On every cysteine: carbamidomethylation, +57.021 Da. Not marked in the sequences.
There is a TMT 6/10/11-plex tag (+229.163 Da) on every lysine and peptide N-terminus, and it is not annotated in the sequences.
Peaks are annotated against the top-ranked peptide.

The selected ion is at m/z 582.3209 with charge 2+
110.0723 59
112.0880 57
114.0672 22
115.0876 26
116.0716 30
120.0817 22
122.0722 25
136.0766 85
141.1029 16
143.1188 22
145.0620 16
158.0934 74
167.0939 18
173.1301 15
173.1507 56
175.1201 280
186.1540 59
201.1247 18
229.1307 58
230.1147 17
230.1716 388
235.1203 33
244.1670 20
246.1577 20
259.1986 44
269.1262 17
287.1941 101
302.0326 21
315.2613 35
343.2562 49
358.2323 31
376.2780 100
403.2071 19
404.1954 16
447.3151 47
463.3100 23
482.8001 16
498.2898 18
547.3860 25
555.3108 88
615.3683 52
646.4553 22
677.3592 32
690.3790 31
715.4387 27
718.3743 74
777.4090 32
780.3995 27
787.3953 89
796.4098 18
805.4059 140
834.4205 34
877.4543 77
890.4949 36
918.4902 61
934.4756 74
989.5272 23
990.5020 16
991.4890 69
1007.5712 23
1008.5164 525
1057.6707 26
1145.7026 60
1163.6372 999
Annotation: 1163.6372 [precursor], 230.1716 [whole tag], 175.1201 [y1], 805.4059 [b7], 287.1941 [b1], 787.3953 [b7-H2O], 555.3108 [b5], 136.0766 [imm Y], 877.4543 [y9], 718.3743 [b6], 158.0934 [y1-NH3], 918.4902 [b8], 229.1307 [y2-NH3], 112.0880 [imm R-NH3], 259.1986 [a1], 890.4949 [a8], 777.4090 [a7], 690.3790 [a6], 780.3995 [y8], 989.5272 [b9], 246.1577 [y2], 498.2898 [b4], 269.1262 [internal-PGGG]
Match: GPGGGYSLAR
P(correct): 0.99
Calculated monoisotopic mass: 1162.6298 Da
Explained intensity: 61%
Bond coverage: 8 of 9
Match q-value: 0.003
Taxon: Cupriavidus necator
Precursor neutral mass: 1162.627 Da
Residues the ladder does not order: none

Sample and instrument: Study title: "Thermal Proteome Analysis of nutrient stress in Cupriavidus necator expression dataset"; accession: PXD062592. The sample was prepared from Cupriavidus necator H16. Recorded for this sample: strain: H16; material: cells. Protein cleavage by trypsin. Instrument used: Q Exactive. Processing: isotope clusters collapsed and converted to charge 1; other peaks left as measured.